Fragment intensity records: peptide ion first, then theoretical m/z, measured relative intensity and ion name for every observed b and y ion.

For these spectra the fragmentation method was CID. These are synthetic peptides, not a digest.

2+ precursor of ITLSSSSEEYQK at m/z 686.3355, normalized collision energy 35
215.139 [110] = b2+;
275.171 [50] = y2+;
328.223 [30] = b3+;
415.255 [160] = b4+;
438.235 [250] = y3+;
502.287 [60] = b5+;
522.728 [20] = y9++;
567.277 [220] = y4+;
579.270 [779] = y10++;
589.319 [50] = b6+;
629.794 [120] = y11++;
676.351 [90] = b7+;
696.320 [180] = y5+;
783.352 [430] = y6+;
805.394 [70] = b8+;
870.384 [639] = y7+;
934.436 [100] = b9+;
957.416 [739] = y8+;
1044.448 [999] = y9+;
1097.500 [60] = b10+;
1157.532 [749] = y10+;
1225.558 [180] = b11+;
1258.580 [70] = y11+

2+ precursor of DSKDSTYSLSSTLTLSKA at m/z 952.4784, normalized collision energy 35
305.182 [30] = y3+;
331.161 [10] = b3+;
418.266 [30] = y4+;
446.188 [50] = b4+;
519.314 [70] = y5+;
533.220 [30] = b5+;
632.398 [40] = y6+;
634.268 [20] = b6+;
733.445 [40] = y7+;
797.331 [70] = b7+;
800.391 [20] = b15++;
820.477 [110] = y8+;
843.907 [20] = b16++;
851.449 [100] = y16++;
884.363 [50] = b8+;
894.965 [999] = y17++;
907.509 [330] = y9+;
997.447 [60] = b9+;
1020.594 [90] = y10+;
1084.479 [40] = b10+;
1107.626 [230] = y11+;
1171.511 [20] = b11+;
1270.689 [130] = y12+;
1272.559 [30] = b12+;
1371.737 [60] = y13+;
1385.643 [50] = b13+;
1458.769 [100] = y14+;
1486.691 [30] = b14+;
1573.796 [80] = y15+;
1599.775 [60] = b15+;
1686.807 [30] = b16+

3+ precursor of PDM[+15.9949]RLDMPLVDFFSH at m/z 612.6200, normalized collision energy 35
213.087 [40] = b2+;
243.109 [120] = y2+;
258.615 [40] = b4++;
269.126 [20] = y4++;
315.157 [10] = b5++;
360.122 [20] = b3+;
372.671 [340] = b6++;
376.174 [40] = y6++;
390.177 [70] = y3+;
438.191 [390] = b7++;
481.243 [759] = y8++;
486.717 [400] = b8++;
516.224 [40] = b4+;
537.246 [290] = y4+;
543.260 [939] = b9++;
546.763 [140] = y9++;
592.794 [330] = b10++;
604.276 [70] = y10++;
629.308 [30] = b5+;
650.307 [380] = b11++;
652.273 [839] = y5+;
723.841 [80] = b12++;
744.334 [150] = b6+;
751.341 [999] = y6+;
797.376 [140] = b13++;
812.387 [190] = y13++;
840.892 [100] = b14++;
864.425 [160] = y7+;
869.900 [140] = y14++;
875.375 [569] = b7+;
961.478 [430] = y8+;
1085.512 [70] = b9+;
1092.518 [60] = y9+;
1184.580 [10] = b10+

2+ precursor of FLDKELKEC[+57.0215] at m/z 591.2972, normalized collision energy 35
179.048 [140] = y1+;
261.160 [290] = b2+;
308.091 [100] = y2+;
376.187 [330] = b3+;
403.707 [180] = y6++;
436.186 [300] = y3+;
437.755 [120] = b7++;
461.221 [789] = y7++;
502.277 [130] = b8++;
504.282 [400] = b4+;
517.763 [679] = y8++;
549.270 [709] = y4+;
633.324 [450] = b5+;
678.313 [500] = y5+;
746.408 [310] = b6+;
806.408 [480] = y6+;
874.503 [170] = b7+;
921.435 [999] = y7+;
1003.546 [410] = b8+;
1034.519 [80] = y8+

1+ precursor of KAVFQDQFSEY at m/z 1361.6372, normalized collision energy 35
446.276 [30] = b4+;
545.224 [10] = y4+;
574.335 [80] = b5+;
673.283 [20] = y5+;
689.362 [400] = b6+;
788.310 [10] = y6+;
817.420 [170] = b7+;
916.368 [40] = y7+;
964.489 [509] = b8+;
1051.521 [270] = b9+;
1063.437 [90] = y8+;
1162.505 [260] = y9+;
1180.563 [999] = b10+;
1233.542 [30] = y10+

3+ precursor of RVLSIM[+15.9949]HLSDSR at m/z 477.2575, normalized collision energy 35
175.119 [30] = y1+;
185.134 [10] = b3++;
262.151 [539] = y2+;
285.192 [10] = b5++;
357.680 [50] = y6++;
358.710 [30] = b6++;
369.261 [10] = b3+;
377.178 [30] = y3+;
427.239 [230] = b7++;
431.198 [20] = y7++;
456.293 [789] = b4+;
464.210 [140] = y4+;
483.781 [40] = b8++;
527.297 [30] = b9++;
569.377 [100] = b5+;
577.294 [160] = y5+;
584.811 [999] = b10++;
587.798 [20] = y10++;
628.327 [20] = b11++;
637.332 [20] = y11++;
714.353 [60] = y6+;
716.412 [100] = b6+;
853.471 [20] = b7+

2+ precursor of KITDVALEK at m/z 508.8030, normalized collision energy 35
147.113 [10] = y1+;
242.186 [62] = b2+;
276.155 [31] = y2+;
343.234 [21] = b3+;
389.239 [31] = y3+;
458.261 [187] = b4+;
460.277 [73] = y4+;
557.329 [31] = b5+;
559.345 [302] = y5+;
628.366 [31] = b6+;
674.372 [94] = y6+;
741.451 [73] = b7+;
775.420 [999] = y7+;
870.493 [146] = b8+;
888.504 [645] = y8+

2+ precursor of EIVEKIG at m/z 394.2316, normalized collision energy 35
189.123 [86] = y2+;
243.134 [200] = b2+;
273.168 [856] = y5++;
317.218 [799] = y3+;
342.202 [29] = b3+;
356.716 [86] = b6++;
446.261 [999] = y4+;
545.329 [514] = y5+

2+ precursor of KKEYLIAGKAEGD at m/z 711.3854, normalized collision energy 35
257.197 [50] = b2+;
320.109 [20] = y3+;
386.240 [60] = b3+;
391.146 [40] = y4+;
423.758 [20] = b7++;
437.237 [10] = y9++;
452.269 [10] = b8++;
516.316 [60] = b9++;
519.241 [80] = y5+;
549.303 [60] = b4+;
551.835 [70] = b10++;
576.262 [270] = y6+;
583.290 [20] = y11++;
616.356 [669] = b11++;
644.867 [999] = b12++;
647.299 [879] = y7+;
662.387 [220] = b5+;
760.384 [250] = y8+;
775.471 [370] = b6+;
846.508 [250] = b7+;
873.468 [130] = y9+;
903.530 [70] = b8+;
1031.625 [120] = b9+;
1036.531 [120] = y10+;
1102.662 [60] = b10+;
1165.573 [160] = y11+;
1293.668 [50] = y12+

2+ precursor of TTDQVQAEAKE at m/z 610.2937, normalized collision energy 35
203.103 [150] = b2+;
276.155 [300] = y2+;
318.130 [67] = b3+;
347.193 [450] = y3+;
446.188 [166] = b4+;
476.235 [333] = y4+;
509.246 [300] = y9++;
536.767 [833] = b10++;
545.257 [500] = b5+;
547.272 [816] = y5+;
559.770 [133] = y10++;
673.315 [450] = b6+;
675.331 [682] = y6+;
744.352 [300] = b7+;
774.399 [433] = y7+;
873.395 [500] = b8+;
902.458 [266] = y8+;
944.432 [949] = b9+;
1017.485 [999] = y9+;
1072.527 [233] = b10+;
1118.532 [33] = y10+

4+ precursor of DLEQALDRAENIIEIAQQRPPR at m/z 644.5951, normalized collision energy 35
229.118 [30] = b2+;
358.161 [30] = b3+;
369.224 [10] = y3+;
391.225 [40] = y6++;
403.235 [40] = y10+++;
426.744 [40] = y7++;
440.930 [20] = y11+++;
471.238 [60] = b8++;
478.944 [30] = y12+++;
483.286 [60] = y8++;
486.219 [20] = b4+;
506.757 [30] = b9++;
521.958 [30] = y13+++;
525.326 [20] = y4+;
545.637 [20] = y14+++;
547.807 [220] = y9++;
557.257 [60] = b5+;
571.278 [90] = b10++;
597.671 [30] = y15+++;
604.349 [659] = y10++;
628.299 [230] = b11++;
636.013 [150] = y16+++;
660.891 [90] = y11++;
670.341 [60] = b6+;
673.708 [240] = y17+++;
684.841 [380] = b12++;
697.387 [210] = y18+++;
717.912 [230] = y12++;
736.385 [20] = b19+++;
740.073 [380] = y19+++;
741.383 [120] = b13++;
768.736 [20] = b20+++;
781.443 [10] = y6+;
782.434 [60] = y13++;
783.087 [999] = y20+++;
785.368 [20] = b7+;
801.087 [20] = b21+++;
805.905 [70] = b14++;
817.952 [50] = y14++;
820.782 [20] = y21+++;
852.480 [80] = y7+;
862.447 [40] = b15++;
897.965 [10] = b16++;
941.469 [10] = b8+;
1012.506 [20] = b9+;
1141.548 [20] = b10+;
1255.591 [20] = b11+

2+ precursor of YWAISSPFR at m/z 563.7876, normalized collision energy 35
322.187 [200] = y2+;
350.150 [470] = b2+;
419.240 [80] = y3+;
421.187 [260] = b3+;
482.256 [20] = y8++;
506.272 [290] = y4+;
534.271 [220] = b4+;
593.304 [539] = y5+;
621.303 [60] = b5+;
706.388 [270] = y6+;
708.335 [40] = b6+;
777.425 [999] = y7+;
963.505 [20] = y8+

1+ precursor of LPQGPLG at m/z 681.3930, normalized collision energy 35
211.144 [50] = b2+;
286.176 [200] = y3+;
339.203 [150] = b3+;
343.198 [160] = y4+;
396.224 [370] = b4+;
471.256 [280] = y5+;
493.277 [100] = b5+;
568.309 [999] = y6+;
606.361 [709] = b6+

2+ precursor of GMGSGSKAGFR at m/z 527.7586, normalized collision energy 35
175.119 [42] = y1+;
189.069 [53] = b2+;
246.091 [32] = b3+;
289.674 [11] = y5++;
322.187 [21] = y2+;
333.123 [32] = b4+;
361.701 [63] = y7++;
379.209 [200] = y3+;
390.144 [21] = b5+;
405.217 [200] = y8++;
433.728 [999] = y9++;
450.246 [284] = y4+;
477.176 [42] = b6+;
499.248 [368] = y10++;
578.341 [116] = y5+;
605.271 [42] = b7+;
665.373 [126] = y6+;
676.308 [74] = b8+;
722.394 [263] = y7+;
733.330 [21] = b9+;
809.426 [84] = y8+;
866.448 [337] = y9+;
880.398 [53] = b10+